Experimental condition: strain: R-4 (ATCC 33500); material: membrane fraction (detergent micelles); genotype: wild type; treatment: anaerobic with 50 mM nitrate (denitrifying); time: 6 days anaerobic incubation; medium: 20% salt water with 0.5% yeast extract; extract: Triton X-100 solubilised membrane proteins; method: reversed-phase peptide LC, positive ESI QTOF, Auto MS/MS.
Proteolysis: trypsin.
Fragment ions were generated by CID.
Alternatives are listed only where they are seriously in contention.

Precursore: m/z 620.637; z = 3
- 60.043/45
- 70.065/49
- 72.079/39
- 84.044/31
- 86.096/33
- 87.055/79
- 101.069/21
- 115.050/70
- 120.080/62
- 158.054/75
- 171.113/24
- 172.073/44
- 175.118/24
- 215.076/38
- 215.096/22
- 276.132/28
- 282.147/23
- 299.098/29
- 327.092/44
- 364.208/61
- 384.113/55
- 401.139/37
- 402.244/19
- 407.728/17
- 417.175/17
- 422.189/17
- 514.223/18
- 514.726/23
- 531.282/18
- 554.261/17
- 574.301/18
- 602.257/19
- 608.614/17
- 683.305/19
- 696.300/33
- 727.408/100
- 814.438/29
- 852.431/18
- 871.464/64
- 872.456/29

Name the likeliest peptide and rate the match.
(carb)-NGEGIEAFQGSPVENLR
Certainty: 85%
Runners-up: -

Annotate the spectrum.
175.12 (y1), 402.24 (y3), 531.28 (y4), 727.41 (y6), 364.21 (y6^2), 814.44 (y7), 407.73 (y7^2), 871.46 (y8), 158.05 (b1), 215.08 (b2), 401.14 (b4), 514.22 (b5), 327.09 (b3-NH3), 384.11 (b4-NH3), 696.30 (b7-H2O), 171.11 (int GI), 276.13 (int FQ), 60.04 (S immonium), 70.07 (P immonium), 72.08 (V immonium), 84.04 (E-H2O immonium), 86.10 (L/I immonium), 87.06 (N immonium), 120.08 (F immonium)

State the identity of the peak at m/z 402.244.
mz=402.244; ion=y3; description=the last 3 residues (NLR), charge 1+

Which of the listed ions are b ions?
b1, b2, b4 and b5.